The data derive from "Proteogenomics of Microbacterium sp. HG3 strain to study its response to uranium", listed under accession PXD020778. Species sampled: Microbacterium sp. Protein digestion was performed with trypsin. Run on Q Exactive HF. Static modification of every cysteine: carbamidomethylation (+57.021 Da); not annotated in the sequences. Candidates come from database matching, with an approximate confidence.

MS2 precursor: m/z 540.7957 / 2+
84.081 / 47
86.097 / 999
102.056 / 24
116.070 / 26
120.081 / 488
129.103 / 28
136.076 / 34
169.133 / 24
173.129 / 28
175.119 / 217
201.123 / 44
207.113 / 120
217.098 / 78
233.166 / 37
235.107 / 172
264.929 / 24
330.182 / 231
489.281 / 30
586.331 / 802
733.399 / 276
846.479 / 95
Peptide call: FSIFPGSGLR, 99%
Chemical formula: C51H77N13O13
Mass error: +0.4 ppm
Share of listed intensity explained: 94%
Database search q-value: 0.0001
Source protein: ATP-dependent RNA helicase HrpA (hrpA, A0ACD4B3C7)
Residues: 630-639
Order not fixed by the main ion series: F1-S2, G6-L9
Fragment matches:
y1 175.119
y5 489.281
y6 586.331
y7 733.399
y8 846.479
b2 235.107
b2-H2O 217.098
b3-H2O 330.182
a2 207.113
int SI-CO 173.129
int SI 201.123
imm. L/I 86.097
imm. F 120.081